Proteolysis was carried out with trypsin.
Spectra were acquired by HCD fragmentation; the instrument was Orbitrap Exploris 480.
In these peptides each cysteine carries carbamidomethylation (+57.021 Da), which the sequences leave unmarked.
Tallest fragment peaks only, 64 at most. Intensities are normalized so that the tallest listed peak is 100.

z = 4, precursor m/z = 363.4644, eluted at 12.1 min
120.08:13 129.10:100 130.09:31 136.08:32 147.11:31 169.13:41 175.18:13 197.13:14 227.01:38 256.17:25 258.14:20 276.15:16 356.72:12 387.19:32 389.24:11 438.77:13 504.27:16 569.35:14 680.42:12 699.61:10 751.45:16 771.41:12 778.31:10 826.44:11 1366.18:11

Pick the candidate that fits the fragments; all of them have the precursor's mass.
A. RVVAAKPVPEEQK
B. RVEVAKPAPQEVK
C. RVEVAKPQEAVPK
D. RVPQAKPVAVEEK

(D)
Number of matched b and y ions: 3 for A, 2 for B, 2 for C and 8 for D.

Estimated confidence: secure, 99%
Identified fragments: 120.08 b2-NH3++, 129.10 y1-H2O, 130.09 y1-NH3, 147.11 y1, 169.13 internal VP-CO, 197.13 internal VP, 256.17 b2, 258.14 y2-H2O, 276.15 y2, 387.19 y3-H2O, 389.24 b7++, 438.77 b8++, 504.27 y4, 680.42 b6, 771.41 y7